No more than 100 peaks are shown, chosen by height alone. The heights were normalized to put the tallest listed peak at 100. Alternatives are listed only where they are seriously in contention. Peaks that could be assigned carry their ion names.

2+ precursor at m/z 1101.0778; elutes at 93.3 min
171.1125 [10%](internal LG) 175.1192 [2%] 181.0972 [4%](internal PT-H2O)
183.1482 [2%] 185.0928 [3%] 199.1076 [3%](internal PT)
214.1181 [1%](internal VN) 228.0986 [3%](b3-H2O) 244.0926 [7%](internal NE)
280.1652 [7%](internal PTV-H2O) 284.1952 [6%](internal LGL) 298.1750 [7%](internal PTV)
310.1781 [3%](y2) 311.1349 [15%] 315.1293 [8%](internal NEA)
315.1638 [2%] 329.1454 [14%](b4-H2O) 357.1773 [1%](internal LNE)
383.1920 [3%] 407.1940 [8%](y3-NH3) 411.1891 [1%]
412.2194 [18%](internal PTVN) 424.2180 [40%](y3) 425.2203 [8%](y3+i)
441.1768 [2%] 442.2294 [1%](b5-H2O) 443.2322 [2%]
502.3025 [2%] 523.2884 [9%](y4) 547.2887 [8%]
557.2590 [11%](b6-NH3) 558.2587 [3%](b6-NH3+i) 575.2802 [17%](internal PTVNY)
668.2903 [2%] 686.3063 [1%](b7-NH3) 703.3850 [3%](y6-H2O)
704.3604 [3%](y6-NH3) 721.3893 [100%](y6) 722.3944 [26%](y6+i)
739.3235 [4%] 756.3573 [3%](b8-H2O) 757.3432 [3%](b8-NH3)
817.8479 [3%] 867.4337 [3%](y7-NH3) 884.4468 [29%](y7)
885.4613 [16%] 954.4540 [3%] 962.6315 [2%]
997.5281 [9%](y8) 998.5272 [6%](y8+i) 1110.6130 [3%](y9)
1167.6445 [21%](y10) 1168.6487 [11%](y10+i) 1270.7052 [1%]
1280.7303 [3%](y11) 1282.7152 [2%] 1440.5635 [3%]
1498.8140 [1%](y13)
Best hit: SGTTLNEAFLGLLYPTVNYK (confidence 90%)
Mods: none
Calculated monoisotopic mass: 2200.1416 Da
Matched intensity: 84%
Backbone bonds with an ion: 10 of 19
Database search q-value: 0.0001
Neutral mass: 2200.141 Da
Stretches of unproven order: S1-E7, A8-F9, P15-T16, Y19-K20

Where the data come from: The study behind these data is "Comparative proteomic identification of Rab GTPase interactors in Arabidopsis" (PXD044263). The sample material stems from Arabidopsis thaliana. Sample details: strain: Col-0; material: roots; treatment: naphthyl acetic acid; dose: 5 µM; time: 3 days after treatment (17 days growth); medium: 0.3x Murashige and Skoog, 1% sucrose, liquid; extract: anti-GFP co-immunoprecipitation of crosslinked microsomes. Protease used: trypsin. Acquired on Q Exactive.